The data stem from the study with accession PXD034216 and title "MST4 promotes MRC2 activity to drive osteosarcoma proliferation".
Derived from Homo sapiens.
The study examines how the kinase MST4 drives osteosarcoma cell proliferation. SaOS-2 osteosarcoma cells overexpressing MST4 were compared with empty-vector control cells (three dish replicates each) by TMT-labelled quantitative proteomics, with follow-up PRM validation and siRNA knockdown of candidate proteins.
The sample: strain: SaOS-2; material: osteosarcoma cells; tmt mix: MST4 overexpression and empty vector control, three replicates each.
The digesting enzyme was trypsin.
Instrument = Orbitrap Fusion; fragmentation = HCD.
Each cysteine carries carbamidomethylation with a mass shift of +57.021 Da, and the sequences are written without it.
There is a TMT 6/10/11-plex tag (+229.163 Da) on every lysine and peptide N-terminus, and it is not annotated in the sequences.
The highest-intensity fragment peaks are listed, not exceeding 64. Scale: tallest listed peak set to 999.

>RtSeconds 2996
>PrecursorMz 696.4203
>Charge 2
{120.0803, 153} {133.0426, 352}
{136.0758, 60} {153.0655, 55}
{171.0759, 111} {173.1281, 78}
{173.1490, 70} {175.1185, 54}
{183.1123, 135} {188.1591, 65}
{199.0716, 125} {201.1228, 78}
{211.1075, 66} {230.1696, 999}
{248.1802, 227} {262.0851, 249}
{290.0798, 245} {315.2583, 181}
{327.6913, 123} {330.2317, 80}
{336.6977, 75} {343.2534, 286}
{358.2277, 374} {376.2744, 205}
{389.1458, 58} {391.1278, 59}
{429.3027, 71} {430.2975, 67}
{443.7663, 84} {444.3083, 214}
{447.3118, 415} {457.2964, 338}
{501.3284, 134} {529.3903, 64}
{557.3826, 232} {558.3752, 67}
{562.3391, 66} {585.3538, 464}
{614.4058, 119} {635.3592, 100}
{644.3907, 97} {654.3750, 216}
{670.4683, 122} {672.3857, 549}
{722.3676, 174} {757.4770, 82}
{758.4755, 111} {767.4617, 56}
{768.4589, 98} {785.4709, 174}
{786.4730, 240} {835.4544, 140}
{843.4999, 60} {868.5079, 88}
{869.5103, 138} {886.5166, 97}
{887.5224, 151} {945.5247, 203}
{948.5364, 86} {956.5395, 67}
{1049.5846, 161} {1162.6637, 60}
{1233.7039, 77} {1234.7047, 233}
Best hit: LTLLCDAK
Confidence: confident
PTMs: only the fixed ones
Calculated monoisotopic mass: 1390.8260 Da
Backbone bonds with an ion: 7 of 7
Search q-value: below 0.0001
Species: Homo sapiens
Precursor neutral mass: 1390.826 Da
Residues whose order the peaks leave open: none
Annotated peaks: y1 (376.27), y2 (447.31), y3 (562.34), y4 (722.37), y5 (835.45), y6 (948.54), y7 (1049.58), b1 (343.25), b3 (557.38), b4 (670.47), b6 (945.52), y2-H2O (429.30), a1 (315.26), a3 (529.39), int. LCD (389.15), imm(C(cam)) (133.04), whole tag (230.17)